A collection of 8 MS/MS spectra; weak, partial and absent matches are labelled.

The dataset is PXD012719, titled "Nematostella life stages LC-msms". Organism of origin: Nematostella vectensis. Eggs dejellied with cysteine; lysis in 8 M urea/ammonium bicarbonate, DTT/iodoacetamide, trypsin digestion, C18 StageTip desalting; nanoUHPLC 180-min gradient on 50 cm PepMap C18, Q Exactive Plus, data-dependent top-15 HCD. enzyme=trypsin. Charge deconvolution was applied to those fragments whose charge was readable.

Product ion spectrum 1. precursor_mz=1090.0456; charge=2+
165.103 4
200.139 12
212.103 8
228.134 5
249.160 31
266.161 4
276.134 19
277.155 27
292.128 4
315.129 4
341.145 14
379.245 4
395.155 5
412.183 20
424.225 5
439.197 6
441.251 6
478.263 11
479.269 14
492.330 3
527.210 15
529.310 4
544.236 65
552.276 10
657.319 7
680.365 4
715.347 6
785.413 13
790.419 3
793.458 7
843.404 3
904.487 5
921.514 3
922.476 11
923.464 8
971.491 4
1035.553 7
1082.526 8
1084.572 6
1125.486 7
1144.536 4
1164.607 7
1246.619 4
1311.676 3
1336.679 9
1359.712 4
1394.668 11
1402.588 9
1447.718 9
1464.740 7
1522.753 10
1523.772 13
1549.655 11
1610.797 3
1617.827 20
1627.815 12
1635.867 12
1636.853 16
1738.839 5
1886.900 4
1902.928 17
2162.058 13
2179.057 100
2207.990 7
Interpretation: YIFQYQSDVIHKIPNEAN, 0.99
Fragment annotation:
m/z 212.10: int(PN)
m/z 249.16: a2
m/z 266.16: int(HK)
m/z 276.13: int(FQ)
m/z 277.16: b2
m/z 292.13: int(QY)
m/z 315.13: y3-18
m/z 341.15: int(PNE)
m/z 379.25: int(IHK)
m/z 412.18: int(PNEA)
m/z 424.23: b3
m/z 439.20: int(FQY)
m/z 492.33: int(IHKI)
m/z 527.21: y5-17
m/z 544.24: y5
m/z 552.28: b4
m/z 657.32: y6
m/z 715.35: b5
m/z 785.41: y7
m/z 843.40: b6
m/z 922.48: y8
m/z 1035.55: y9
m/z 1144.54: b9
m/z 1336.68: y12
m/z 1394.67: b11
m/z 1447.72: y13-17
m/z 1464.74: y13
m/z 1522.75: b12
m/z 1610.80: y14-17
m/z 1617.83: b13-18
m/z 1627.82: y14
m/z 1635.87: b13
m/z 1738.84: y15-17
m/z 1902.93: y16

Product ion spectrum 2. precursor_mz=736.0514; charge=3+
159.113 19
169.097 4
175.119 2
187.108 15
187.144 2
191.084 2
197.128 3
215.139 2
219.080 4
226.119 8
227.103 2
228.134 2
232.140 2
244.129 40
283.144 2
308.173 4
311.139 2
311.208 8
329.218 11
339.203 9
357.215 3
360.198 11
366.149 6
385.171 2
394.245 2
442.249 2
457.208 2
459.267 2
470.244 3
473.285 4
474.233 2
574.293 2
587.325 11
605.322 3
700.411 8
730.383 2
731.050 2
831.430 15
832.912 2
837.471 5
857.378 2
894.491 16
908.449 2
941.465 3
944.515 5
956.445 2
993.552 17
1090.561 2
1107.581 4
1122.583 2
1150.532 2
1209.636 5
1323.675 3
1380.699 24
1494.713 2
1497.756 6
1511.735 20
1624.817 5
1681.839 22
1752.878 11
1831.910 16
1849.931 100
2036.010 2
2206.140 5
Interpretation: SVGLPAGLMGNSEVGHLNIGAGR, 0.99
Fragment annotation:
m/z 159.11: a2
m/z 169.10: b2-18
m/z 175.12: y1
m/z 187.11: b2
m/z 226.12: b3-18
m/z 228.13: int(LN)
m/z 232.14: y2
m/z 244.13: b3
m/z 308.17: int(GHL)
m/z 329.22: a4
m/z 339.20: b4-18
m/z 357.22: b4
m/z 360.20: y4
m/z 470.24: int(PAGLM)
m/z 473.29: y5
m/z 587.33: y6
m/z 605.32: y12^2+
m/z 700.41: y7
m/z 730.38: precursor-17^3+
m/z 832.91: y17-17^2+
m/z 837.47: y8
m/z 894.49: y9
m/z 993.55: y10
m/z 1209.64: y12
m/z 1323.68: y13
m/z 1380.70: y14
m/z 1494.71: y15-17
m/z 1511.74: y15
m/z 1624.82: y16
m/z 1681.84: y17
m/z 1752.88: y18
m/z 1831.91: y19-18
m/z 1849.93: y19
m/z 2206.14: precursor

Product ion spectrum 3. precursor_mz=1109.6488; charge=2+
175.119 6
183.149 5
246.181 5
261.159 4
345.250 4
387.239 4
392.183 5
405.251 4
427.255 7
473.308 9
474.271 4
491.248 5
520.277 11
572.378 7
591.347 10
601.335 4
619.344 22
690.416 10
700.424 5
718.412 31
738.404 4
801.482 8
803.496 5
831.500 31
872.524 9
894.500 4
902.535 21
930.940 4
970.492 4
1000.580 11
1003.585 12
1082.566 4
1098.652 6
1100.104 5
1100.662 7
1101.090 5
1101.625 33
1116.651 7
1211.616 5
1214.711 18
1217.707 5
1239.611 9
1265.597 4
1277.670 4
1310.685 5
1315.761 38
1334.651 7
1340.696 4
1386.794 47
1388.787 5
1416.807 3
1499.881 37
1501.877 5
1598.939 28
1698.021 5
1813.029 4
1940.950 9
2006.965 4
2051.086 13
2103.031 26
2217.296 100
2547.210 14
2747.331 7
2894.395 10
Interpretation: KYLDVVIATLTQATQVQVVK with an M+1 precursor, 0.99
Fragment annotation:
m/z 246.18: y2
m/z 345.25: y3
m/z 387.24: b3-18
m/z 392.18: int(YLD)
m/z 405.25: b3
m/z 427.26: int(LDVV)
m/z 473.31: y4
m/z 491.25: int(YLDV)
m/z 520.28: b4
m/z 572.38: y5
m/z 591.35: a5
m/z 601.34: b5-18
m/z 619.34: b5
m/z 690.42: a6
m/z 718.41: b6
m/z 801.48: y7
m/z 831.50: b7
m/z 872.52: y8
m/z 902.54: b8
m/z 1000.58: y9
m/z 1003.59: b9
m/z 1098.65: b10-18
m/z 1101.63: y10
m/z 1214.71: y11
m/z 1217.71: b11
m/z 1315.76: y12
m/z 1386.79: y13
m/z 1416.81: b13
m/z 1499.88: y14
m/z 1598.94: y15
m/z 1698.02: y16
m/z 1813.03: y17
m/z 2217.30: precursor

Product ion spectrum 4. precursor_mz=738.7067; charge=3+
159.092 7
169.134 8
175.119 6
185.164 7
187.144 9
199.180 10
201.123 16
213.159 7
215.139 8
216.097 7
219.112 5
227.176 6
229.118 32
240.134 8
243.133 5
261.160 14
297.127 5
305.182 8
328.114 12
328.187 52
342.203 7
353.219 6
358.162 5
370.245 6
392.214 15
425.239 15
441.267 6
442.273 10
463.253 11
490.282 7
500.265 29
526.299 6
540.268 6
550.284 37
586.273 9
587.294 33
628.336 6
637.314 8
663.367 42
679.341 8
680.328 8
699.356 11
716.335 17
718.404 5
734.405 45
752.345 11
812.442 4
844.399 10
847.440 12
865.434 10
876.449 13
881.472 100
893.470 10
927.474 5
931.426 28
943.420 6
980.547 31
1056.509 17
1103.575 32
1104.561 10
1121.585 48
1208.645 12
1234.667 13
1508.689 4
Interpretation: ILDEDIIDELLSQESPPMR with an M+1 precursor, 0.99
Fragment annotation:
m/z 175.12: y1
m/z 199.18: a2
m/z 227.18: b2
m/z 342.20: b3
m/z 500.27: y4
m/z 586.27: b5
m/z 587.29: y5
m/z 699.36: b6
m/z 716.34: y6
m/z 812.44: b7
m/z 844.40: y7
m/z 927.47: b8
m/z 931.43: y8
m/z 1056.51: b9

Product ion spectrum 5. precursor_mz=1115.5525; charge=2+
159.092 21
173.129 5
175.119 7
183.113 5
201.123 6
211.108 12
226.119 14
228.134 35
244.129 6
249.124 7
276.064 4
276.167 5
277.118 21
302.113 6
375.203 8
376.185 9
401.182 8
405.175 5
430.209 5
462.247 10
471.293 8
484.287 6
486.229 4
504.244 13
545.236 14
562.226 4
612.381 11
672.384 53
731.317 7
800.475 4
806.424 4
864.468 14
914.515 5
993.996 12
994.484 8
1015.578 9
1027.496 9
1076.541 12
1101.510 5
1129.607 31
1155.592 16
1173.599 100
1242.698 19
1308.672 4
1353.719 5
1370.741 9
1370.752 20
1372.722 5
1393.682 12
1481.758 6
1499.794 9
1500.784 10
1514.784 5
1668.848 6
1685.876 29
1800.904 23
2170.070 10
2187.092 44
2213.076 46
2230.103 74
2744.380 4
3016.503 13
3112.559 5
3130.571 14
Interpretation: [Carbamyl]-TVWDWEQLNTNKPIWTR, 0.85 or other, 0.15
Fragment annotation:
m/z 159.09: immonium W
m/z 175.12: y1
m/z 226.12: b2-18
m/z 244.13: b2
m/z 276.17: y2
m/z 401.18: int(VWD)
m/z 430.21: b3
m/z 462.25: y3
m/z 545.24: b4
m/z 672.38: y5
m/z 731.32: b5
m/z 800.48: y6
m/z 914.52: y7
m/z 994.00: y15^2+
m/z 1015.58: y8
m/z 1101.51: b8
m/z 1129.61: y9
m/z 1242.70: y10
m/z 1353.72: y11-17
m/z 1370.75: y11
m/z 1499.79: y12
m/z 1668.85: y13-17
m/z 1685.88: y13
m/z 1800.90: y14
m/z 2230.10: precursor

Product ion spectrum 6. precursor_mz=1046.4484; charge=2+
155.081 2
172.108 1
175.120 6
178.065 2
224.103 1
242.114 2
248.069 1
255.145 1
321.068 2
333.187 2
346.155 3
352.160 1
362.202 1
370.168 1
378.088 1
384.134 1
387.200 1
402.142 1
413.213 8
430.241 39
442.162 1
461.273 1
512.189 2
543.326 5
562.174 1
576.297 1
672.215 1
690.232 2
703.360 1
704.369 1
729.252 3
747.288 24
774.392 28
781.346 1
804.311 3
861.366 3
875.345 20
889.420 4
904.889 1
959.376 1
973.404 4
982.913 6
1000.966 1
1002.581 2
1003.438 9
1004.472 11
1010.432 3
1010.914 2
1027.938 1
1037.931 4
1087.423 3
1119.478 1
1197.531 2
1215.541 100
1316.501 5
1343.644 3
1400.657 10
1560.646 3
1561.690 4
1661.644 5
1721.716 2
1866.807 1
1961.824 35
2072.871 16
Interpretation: AGPGSC[Carbamidomethyl]C[Carbamidomethyl]GKPN[Deamidated]NDAC[Carbamidomethyl]LPGTR with an M+2 precursor, 0.75 or AGPGSC[Carbamidomethyl]C[Carbamidomethyl]GKPNN[Deamidated]DAC[Carbamidomethyl]LPGTR with an M+2 precursor, 0.15
Fragment annotation under the best match:
m/z 155.08: int(GP)
m/z 175.12: y1
m/z 224.10: int(PGS-18)
m/z 242.11: int(PGS)
m/z 248.07: int(SC[Carbamidomethyl])
m/z 321.07: int(C[Carbamidomethyl]C[Carbamidomethyl])
m/z 333.19: y3
m/z 346.16: int(C[Carbamidomethyl]GK)
m/z 352.16: b5-18
m/z 370.17: b5
m/z 378.09: int(C[Carbamidomethyl]C[Carbamidomethyl]G)
m/z 402.14: int(PGSC[Carbamidomethyl])
m/z 413.21: y4-17
m/z 430.24: y4
m/z 512.19: b6-18
m/z 543.33: y5
m/z 562.17: int(PGSC[Carbamidomethyl]C[Carbamidomethyl])
m/z 672.22: b7-18
m/z 690.23: b7
m/z 703.36: y6
m/z 704.37: y6 M+1
m/z 729.25: b8-18
m/z 774.39: y7
m/z 875.35: b9
m/z 889.42: y8
m/z 1087.42: b11
m/z 1197.53: y11-18
m/z 1215.54: y11
m/z 1316.50: b13
m/z 1343.64: y12
m/z 1400.66: y13
m/z 1961.82: y18

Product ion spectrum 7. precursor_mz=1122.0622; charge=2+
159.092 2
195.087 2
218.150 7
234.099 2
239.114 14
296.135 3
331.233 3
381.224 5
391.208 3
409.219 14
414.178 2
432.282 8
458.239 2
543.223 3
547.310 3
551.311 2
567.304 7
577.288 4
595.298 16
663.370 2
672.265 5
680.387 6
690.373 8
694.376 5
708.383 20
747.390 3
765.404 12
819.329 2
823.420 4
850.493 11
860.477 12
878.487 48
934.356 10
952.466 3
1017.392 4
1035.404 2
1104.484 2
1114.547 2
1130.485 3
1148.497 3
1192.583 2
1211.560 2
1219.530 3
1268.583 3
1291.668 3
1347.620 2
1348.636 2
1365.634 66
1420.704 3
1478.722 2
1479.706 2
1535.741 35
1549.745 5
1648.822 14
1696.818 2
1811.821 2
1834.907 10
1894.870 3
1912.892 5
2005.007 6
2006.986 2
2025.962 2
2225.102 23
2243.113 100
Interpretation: no confident match

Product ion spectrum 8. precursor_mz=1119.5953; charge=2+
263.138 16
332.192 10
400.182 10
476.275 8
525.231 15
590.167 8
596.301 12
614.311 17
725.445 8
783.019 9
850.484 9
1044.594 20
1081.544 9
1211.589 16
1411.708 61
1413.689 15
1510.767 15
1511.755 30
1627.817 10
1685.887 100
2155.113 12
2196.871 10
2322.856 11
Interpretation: VINDATIVSIMC[Carbamidomethyl]ALYQLGQK with an M+1 precursor, 0.90
Fragment annotation:
m/z 332.19: y3
m/z 596.30: b6-18
m/z 614.31: b6
m/z 1211.59: y10
m/z 1411.71: y12
m/z 1510.77: y13